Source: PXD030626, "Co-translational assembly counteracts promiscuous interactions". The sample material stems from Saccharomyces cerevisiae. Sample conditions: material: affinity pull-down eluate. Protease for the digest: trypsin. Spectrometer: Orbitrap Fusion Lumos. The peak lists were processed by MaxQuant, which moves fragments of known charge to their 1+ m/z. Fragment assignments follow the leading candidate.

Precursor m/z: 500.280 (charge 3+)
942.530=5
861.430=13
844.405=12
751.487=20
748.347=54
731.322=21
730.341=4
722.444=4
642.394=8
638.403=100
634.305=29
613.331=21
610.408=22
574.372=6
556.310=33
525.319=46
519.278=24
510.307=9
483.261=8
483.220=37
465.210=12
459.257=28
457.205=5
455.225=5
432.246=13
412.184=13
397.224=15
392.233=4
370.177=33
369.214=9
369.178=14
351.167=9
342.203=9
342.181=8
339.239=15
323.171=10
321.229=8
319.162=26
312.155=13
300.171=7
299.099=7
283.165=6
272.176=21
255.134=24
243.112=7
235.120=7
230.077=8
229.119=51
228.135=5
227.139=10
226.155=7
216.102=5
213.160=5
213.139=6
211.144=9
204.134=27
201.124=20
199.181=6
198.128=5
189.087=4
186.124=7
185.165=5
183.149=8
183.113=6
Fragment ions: 204.134 y2+ +GK, 319.162 y3+ +D, 432.246 y4+ +L, 519.278 y5+ +S, 634.305 y6+ +D, 748.347 y7+ +N, 861.430 y8+ +L, 226.155 b2+ +KP, 339.239 b3+ +L, 525.319 b4+ +W, 638.403 b5+ +I, 751.487 b6+ +L, 186.124 y2-H2O+, 730.341 y7-H2O+, 731.322 y7-NH3+, 844.405 y8-NH3+, 321.229 b3-H2O+, 610.408 a5+, 183.113 internal SL-H2O, 183.149 internal PL-CO, 201.124 internal SL, 211.144 internal PL, 228.135 internal LN, 229.119 internal LD, 230.077 internal ND, 272.176 internal LW-CO, 300.171 internal LW, 397.224 internal PLW, 510.307 internal PLWI
Putative IDs:
- KPLWILNDSLDGK | 99%
Share of listed intensity explained: 61%
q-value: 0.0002
Residues the ladder does not order: K1-P2, G12-K13